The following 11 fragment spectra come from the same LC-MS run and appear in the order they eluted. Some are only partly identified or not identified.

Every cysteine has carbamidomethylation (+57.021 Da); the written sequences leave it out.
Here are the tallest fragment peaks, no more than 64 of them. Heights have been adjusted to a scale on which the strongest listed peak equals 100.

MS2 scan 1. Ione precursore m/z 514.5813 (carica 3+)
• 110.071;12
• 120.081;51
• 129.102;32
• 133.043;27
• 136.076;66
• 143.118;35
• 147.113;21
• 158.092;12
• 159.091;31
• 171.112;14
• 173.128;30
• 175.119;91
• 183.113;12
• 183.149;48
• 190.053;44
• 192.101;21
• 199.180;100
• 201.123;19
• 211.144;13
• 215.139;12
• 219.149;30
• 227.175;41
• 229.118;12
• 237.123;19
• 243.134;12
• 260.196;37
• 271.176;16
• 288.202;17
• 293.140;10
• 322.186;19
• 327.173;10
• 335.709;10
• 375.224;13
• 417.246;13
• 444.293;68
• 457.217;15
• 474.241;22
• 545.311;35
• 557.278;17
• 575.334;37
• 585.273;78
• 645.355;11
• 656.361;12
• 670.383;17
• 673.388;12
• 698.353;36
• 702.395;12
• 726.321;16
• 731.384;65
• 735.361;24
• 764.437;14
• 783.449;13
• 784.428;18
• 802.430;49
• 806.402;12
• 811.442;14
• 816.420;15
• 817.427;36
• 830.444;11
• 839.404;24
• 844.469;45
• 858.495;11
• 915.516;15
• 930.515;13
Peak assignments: 175.12: y1, 444.29: y4, 120.08: immonium F, 575.33: y5, 219.15: a2, 133.04: immonium C(cam), 735.36: y6, 288.20: y2, 271.18: y2-17, 158.09: y1-17, 806.40: y7
ID: FVNSGTEACMGVLR picked at isotope +1, fairly high, 90%
Modified residues: only the fixed ones
Order taken from the database: F1-E7, G11-V12

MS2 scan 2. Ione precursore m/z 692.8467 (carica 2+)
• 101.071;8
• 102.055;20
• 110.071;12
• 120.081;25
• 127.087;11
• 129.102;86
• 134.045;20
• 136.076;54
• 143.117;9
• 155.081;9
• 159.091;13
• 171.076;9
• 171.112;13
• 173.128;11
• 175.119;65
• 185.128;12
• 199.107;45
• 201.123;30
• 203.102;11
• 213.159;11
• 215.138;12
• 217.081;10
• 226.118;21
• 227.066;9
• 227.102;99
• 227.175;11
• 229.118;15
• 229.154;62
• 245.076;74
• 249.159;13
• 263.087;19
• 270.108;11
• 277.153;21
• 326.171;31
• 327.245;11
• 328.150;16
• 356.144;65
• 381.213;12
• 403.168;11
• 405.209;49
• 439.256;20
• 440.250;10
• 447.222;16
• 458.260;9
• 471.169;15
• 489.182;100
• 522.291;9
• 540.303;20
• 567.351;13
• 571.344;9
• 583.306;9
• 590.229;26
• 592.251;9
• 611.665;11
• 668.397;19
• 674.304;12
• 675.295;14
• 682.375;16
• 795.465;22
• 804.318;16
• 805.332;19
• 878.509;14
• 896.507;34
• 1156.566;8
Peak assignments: 489.18: y4, 245.08: y2-18, 356.14: internal-PEE, 896.51: b8, 326.17: internal-PEV, 201.12: a2, 590.23: y5, 795.47: b7, 102.06: immonium E, 439.26: internal-PEVI, 540.30: internal-PEVIT, 134.05: y1, 263.09: y2, 682.38: b6, 328.15: internal-TPE, 471.17: y4-18, 229.12: b2, 583.31: b5, 1156.57: y10
ID: DLKPEVITPEEN(deam), high, 99%
Modified residues: deamidation on N12
Order taken from the database: D1-L2, K3-E5, P9-E10

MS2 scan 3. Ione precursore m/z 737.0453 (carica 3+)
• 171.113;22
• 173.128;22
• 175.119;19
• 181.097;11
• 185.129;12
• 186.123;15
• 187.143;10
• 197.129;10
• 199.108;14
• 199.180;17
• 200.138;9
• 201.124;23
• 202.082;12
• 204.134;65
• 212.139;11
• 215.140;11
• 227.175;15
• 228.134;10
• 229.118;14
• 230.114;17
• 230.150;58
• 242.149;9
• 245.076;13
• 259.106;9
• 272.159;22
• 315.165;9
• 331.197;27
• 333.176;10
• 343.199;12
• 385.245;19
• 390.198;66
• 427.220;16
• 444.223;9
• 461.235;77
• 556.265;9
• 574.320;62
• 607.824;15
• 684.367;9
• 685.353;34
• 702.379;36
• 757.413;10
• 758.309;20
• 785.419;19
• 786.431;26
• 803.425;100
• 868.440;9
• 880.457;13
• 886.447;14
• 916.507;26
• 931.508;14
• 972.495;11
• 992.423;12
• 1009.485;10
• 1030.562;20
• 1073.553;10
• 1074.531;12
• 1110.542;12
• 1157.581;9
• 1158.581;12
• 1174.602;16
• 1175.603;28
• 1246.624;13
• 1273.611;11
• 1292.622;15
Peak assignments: 803.43: y8, 461.24: y5, 390.20: y4, 204.13: y2, 574.32: y6, 230.15: b2, 702.38: y7, 685.35: y7-17, 1175.60: y12 iso1, 331.20: b3, 916.51: y9, 201.12: internal-LD-28, 171.11: internal-TP-28, 785.42: y8-18, 230.11: internal-TQ, 427.22: internal-PTLD, 1174.60: y12, 186.12: y2-18, 886.45: b8, 229.12: internal-LD, 199.11: internal-TP, 245.08: internal-DE, 185.13: internal-LA, 343.20: internal-LTQ, 1158.58: y12-17 iso1, 202.08: internal-SN, 212.14: b2-18, 181.10: internal-TP-18, 1273.61: b12-18, 215.14: internal-TL, 757.41: b7, 187.14: internal-TL-28, 197.13: internal-TL-18, 333.18: y3, 228.13: internal-NL, 868.44: b8-18, 200.14: internal-NL-28, 315.17: y3-18, 1157.58: y12-17, 684.37: y7-18, 556.27: internal-PTLDE, 242.15: internal-QL
ID: TKTPTLDEFGSNLTQLAGEGK picked at isotope +2, high, 98%
Modified residues: none
Order taken from the database: T1-K2, P4-D7, G10-N12, G20-K21

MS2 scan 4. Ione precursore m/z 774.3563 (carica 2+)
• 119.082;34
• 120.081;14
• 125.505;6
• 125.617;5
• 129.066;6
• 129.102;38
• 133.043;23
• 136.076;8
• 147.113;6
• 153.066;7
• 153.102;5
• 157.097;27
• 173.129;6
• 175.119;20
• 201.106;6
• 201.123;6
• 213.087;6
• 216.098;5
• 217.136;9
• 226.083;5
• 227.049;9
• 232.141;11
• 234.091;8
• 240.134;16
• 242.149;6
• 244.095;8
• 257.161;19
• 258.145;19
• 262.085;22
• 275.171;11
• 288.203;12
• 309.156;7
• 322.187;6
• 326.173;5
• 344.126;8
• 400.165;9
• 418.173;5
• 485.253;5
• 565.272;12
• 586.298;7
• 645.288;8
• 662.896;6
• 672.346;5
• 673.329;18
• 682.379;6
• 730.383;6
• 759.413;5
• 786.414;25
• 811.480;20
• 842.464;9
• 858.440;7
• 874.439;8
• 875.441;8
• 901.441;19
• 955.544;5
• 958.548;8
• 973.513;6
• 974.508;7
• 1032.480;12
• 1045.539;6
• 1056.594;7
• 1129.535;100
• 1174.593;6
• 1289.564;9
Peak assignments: 1129.54: y9, 129.10: a2, 157.10: b2, 786.41: y6, 133.04: immonium C(cam), 262.09: internal-TC, 175.12: y1, 258.15: b3, 901.44: y7, 673.33: y5, 240.13: b3-18, 120.08: immonium F, 1032.48: y8, 565.27: y9(2+), 400.17: b4-18, 1289.56: y10, 234.09: internal-TC-28, 344.13: internal-PMD, 136.08: immonium Y, 645.29: y10(2+), 586.30: y4, 173.13: internal-VT-28, 322.19: y2, 201.12: internal-VT, 485.25: y3, 418.17: b4
ID: GVTCPMDLSTYFR picked at isotope +1, high, 99%
Modified residues: only the fixed ones
Order taken from the database: G1-V2

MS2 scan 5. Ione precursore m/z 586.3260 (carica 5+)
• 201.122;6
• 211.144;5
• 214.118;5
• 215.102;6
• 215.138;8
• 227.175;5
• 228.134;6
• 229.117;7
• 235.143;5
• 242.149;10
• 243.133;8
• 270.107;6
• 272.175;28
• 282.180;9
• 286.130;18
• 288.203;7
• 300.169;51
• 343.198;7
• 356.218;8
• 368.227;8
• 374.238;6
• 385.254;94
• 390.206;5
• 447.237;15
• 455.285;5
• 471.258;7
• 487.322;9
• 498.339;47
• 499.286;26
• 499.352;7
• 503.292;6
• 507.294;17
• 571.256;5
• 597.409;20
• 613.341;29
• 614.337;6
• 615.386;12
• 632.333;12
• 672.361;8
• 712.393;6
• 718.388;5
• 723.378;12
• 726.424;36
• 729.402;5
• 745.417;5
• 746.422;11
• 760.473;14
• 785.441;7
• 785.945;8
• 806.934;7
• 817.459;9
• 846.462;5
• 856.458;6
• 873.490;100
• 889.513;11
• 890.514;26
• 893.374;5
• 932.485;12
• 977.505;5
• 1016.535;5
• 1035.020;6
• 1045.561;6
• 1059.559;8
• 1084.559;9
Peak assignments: 385.25: y3, 498.34: y4, 890.51: y7 iso1, 597.41: y5, 760.47: y6, 889.51: y7, 368.23: y3-17, 288.20: y2, 215.10: b2, 614.34: y10-18(2+)
ID: VN(deam)GGQVLSTHIIARPHENLEYVLPIR picked at isotope +1, low, 45% or VNGGEVLSTHIIARPHENLEYVLPIR picked at isotope +1, very low, 25% or VNGGQVLSTHIIARPHENLEYVLPIR picked at isotope +2, very low, 10% or VNGGQVLSTHIIARPHEN(deam)LEYVLPIR picked at isotope +1, very low, 10%

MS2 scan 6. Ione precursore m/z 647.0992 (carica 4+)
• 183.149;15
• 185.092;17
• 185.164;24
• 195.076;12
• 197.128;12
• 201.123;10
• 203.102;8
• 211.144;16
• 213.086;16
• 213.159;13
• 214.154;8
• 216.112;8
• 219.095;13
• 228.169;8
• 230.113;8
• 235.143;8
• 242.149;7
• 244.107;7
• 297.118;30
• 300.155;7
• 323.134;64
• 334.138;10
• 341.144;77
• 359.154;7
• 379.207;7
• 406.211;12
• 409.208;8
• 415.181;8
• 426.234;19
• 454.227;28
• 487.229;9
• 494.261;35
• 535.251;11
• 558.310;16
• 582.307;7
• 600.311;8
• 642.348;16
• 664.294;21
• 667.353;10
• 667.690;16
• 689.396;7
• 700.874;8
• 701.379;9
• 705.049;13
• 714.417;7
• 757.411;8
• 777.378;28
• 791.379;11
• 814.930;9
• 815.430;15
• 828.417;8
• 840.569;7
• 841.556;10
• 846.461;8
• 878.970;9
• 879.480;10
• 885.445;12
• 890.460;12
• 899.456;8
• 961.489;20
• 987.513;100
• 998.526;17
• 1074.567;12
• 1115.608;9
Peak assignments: no ion series assigned
ID: none found

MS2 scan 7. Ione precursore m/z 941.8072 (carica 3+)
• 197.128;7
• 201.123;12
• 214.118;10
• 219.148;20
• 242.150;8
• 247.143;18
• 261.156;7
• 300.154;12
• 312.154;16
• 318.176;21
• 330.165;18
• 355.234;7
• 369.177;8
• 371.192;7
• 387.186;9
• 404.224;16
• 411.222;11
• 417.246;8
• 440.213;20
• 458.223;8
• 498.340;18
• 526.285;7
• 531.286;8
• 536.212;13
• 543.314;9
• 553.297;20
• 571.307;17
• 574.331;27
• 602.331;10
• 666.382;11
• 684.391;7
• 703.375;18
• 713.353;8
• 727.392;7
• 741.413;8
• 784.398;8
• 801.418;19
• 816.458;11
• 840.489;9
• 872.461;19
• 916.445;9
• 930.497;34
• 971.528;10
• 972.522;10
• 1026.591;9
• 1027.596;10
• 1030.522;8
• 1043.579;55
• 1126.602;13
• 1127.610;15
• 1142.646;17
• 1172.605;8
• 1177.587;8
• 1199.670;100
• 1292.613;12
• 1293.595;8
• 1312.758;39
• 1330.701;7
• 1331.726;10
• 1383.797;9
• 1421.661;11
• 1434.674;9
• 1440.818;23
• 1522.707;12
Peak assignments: 318.18: y3, 219.15: a2, 801.42: y8, 872.46: y9, 247.14: b2, 971.53: y10, 602.33: y6, 916.45: y18-18(2+), 713.35: y7-17, 531.29: y5, 417.25: b4, 784.40: y8-17, 261.16: y2
ID: FVLGEGIEKEESDFAAEVAAQANVGKN picked at isotope +1, fairly high, 90%
Modified residues: none
Order taken from the database: F1-V2, L3-G4, E5-E17, A20-Q21, N23-V24, K26-N27

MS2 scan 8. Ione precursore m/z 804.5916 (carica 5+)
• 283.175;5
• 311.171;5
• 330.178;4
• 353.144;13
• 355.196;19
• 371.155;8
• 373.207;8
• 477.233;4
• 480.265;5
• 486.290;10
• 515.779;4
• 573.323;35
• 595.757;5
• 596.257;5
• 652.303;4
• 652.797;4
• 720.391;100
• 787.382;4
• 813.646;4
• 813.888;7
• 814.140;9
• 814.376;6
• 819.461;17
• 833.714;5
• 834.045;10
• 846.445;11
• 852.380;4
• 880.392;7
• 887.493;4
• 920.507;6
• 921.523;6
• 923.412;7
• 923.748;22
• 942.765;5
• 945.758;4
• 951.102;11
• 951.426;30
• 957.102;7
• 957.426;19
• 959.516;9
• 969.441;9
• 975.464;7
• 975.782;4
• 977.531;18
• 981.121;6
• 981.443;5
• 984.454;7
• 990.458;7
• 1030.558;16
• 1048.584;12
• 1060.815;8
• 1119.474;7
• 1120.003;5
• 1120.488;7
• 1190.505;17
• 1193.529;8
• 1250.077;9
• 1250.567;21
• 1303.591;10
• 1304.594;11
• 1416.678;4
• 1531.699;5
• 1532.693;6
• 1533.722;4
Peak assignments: 720.39: y6, 573.32: y5, 923.75: b24(3+) iso1, 355.20: y3-18, 977.53: y9, 1190.51: b11, 819.46: y7, 1030.56: y10-18, 1304.59: b12 iso1, 486.29: y4, 834.05: b21(3+) iso1, 1303.59: b12, 959.52: y9-18, 969.44: b17(2+), 1250.08: b21(2+), 373.21: y3, 371.16: internal-PGDT, 923.41: b24(3+), 957.10: b25(3+), 1119.47: b10, 920.51: y8, 1532.69: b14 iso1, 596.26: b11(2+) iso1, 595.76: b11(2+), 1531.70: b14, 833.71: b21(3+), 480.27: y9-18(2+), 515.78: y10-18(2+), 1416.68: b13, 652.30: b12(2+), 477.23: internal-FSIE
ID: DVGFTHEDFAALLDKYDYHFNPGDTVAGTVFSIEPK picked at isotope +3, fairly high, 85% or DVGFTHEDFAALLDKYDYHFN(deam)PGDTVAGTVFSIEPK picked at isotope +2, very low, 5%
Modified residues: none
Order taken from the database: D1-A10, K15-D17, Y18-N21, P22-D24, V26-A27, E34-K36

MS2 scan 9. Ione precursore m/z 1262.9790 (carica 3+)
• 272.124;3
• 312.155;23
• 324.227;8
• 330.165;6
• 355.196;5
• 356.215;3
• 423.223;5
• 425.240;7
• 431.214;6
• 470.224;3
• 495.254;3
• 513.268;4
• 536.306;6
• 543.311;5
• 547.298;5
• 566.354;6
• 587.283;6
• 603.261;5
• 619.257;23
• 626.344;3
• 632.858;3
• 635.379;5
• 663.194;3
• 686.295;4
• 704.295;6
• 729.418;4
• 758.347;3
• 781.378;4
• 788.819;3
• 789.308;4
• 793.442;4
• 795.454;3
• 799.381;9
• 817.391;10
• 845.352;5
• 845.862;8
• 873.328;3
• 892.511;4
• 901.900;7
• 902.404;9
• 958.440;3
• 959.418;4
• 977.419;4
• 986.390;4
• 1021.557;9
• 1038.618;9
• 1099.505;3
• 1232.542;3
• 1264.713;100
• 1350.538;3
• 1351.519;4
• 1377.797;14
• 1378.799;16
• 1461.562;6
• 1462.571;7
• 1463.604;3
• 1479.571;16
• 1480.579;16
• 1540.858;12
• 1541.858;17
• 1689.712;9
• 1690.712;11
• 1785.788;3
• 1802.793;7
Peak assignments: 1264.71: y12, 312.16: b3-18, 1541.86: y14 iso1, 1480.58: b13 iso1, 1479.57: b13, 1378.80: y13 iso1, 1377.80: y13, 1540.86: y14, 1690.71: b15 iso1, 817.39: b8, 799.38: b8-18, 1038.62: y10, 1689.71: b15, 324.23: internal-PII, 1462.57: b13-18 iso1, 1802.79: b16, 536.31: internal-PEPVI, 566.35: internal-PIILE, 431.21: b4, 330.17: b3, 1461.56: b13-18, 543.31: y5, 423.22: internal-PEPV, 355.20: y3-18, 603.26: b6, 686.30: b7-18, 959.42: b9-18, 729.42: y7, 977.42: b9, 1350.54: b12, 632.86: y12(2+), 470.22: b5-18, 356.22: internal-ILE
ID: DTLTGDTICDEEEPIILESLYIPEPVISVAVEPK picked at isotope +2, fairly high, 90%
Modified residues: only the fixed ones
Order taken from the database: D1-L3, G5-D6, T7-I8, D10-E12, P14-I15, L17-L20, P23-E24, P25-I27, S28-V29, A30-K34

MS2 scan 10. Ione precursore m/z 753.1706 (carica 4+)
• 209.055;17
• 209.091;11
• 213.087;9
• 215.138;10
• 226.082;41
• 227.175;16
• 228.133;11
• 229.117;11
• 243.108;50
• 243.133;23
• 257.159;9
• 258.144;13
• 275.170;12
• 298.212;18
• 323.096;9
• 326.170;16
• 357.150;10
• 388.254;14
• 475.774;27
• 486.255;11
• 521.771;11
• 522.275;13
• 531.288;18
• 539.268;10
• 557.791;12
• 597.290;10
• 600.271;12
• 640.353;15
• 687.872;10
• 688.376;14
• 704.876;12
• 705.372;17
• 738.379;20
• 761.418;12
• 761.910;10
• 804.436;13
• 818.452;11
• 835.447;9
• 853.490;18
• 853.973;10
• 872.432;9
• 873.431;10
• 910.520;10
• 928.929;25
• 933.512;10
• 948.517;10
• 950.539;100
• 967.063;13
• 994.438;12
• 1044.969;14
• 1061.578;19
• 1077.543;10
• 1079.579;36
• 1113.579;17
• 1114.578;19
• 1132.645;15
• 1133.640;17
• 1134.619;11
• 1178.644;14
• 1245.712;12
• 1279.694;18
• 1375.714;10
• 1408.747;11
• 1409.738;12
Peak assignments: 950.54: y8, 243.11: b2, 226.08: b2-17, 1079.58: y9, 475.77: y8(2+), 243.13: internal-LE, 1061.58: y9-18, 853.49: y7, 531.29: y9-18(2+), 1279.69: y11, 298.21: internal-ILA, 705.37: y12(2+) iso1, 1113.58: b20-17(2+), 326.17: internal-VEP, 227.18: internal-II, 640.35: y11(2+), 1178.64: y10, 688.38: b12(2+) iso1, 388.25: y3, 258.14: y2-17, 1409.74: y12 iso1, 761.42: y13(2+), 275.17: y2, 704.88: y12(2+), 228.13: internal-NL, 1408.75: y12, 229.12: internal-EV, 215.14: internal-LE-28, 1077.54: b9, 357.15: b3, 687.87: b12(2+), 539.27: b9(2+), 933.51: y8-17, 257.16: y2-18
ID: NQNLEVEHIILALLETVEPSHQILQK picked at isotope +1, high, 99%
Modified residues: none
Order taken from the database: N1-Q2, L4-I9, I10-A12, S20-I23, Q25-K26

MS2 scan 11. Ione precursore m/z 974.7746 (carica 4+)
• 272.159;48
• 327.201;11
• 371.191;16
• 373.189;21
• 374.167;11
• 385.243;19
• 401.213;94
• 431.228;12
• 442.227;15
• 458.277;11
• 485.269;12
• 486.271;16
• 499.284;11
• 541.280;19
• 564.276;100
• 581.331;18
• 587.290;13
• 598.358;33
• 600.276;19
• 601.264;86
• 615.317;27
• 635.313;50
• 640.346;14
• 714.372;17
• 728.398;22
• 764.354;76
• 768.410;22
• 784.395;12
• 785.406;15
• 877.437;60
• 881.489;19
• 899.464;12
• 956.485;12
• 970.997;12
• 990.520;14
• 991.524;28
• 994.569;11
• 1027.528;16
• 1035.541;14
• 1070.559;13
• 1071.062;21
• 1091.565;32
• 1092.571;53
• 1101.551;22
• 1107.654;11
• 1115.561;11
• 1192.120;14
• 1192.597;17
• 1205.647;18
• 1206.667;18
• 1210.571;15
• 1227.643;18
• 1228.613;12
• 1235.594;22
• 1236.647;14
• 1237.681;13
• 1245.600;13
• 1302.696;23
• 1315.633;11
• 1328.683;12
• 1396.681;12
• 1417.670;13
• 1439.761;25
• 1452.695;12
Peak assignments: 615.32: b6, 728.40: b7, 1101.55: b10, 768.41: y6, 373.19: b4, 881.49: y7, 541.28: y4, 486.27: b5, 640.35: y5, 1328.68: b12, 994.57: y8, 1107.65: y9, 458.28: a5
ID: LGMAIELPEFVQLANQAQVQEYALELLLQVTQHR picked at isotope +3, medium, 65% or LGMAIELPEFVQLANQAQ(deam)VQEYALELLLQVTQHR picked at isotope +2, very low, 10% or LGMAIELPEFVQLAN(deam)QAQVQEYALELLLQVTQHR picked at isotope +2, very low, 5%

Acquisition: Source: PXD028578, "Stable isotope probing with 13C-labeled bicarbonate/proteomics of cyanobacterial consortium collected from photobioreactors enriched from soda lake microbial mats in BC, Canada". Sample details: organism: cyanobacterial consortium (Candidatus Phormidium alkaliphilum with heterotrophic bacteria); material: cell pellet; treatment: 13C-bicarbonate (2% 13C); setting: stirred photobioreactor, 16:8 h light:dark. The peptides come from proteins digested with trypsin. Spectra were acquired by HCD fragmentation; the instrument was Q Exactive.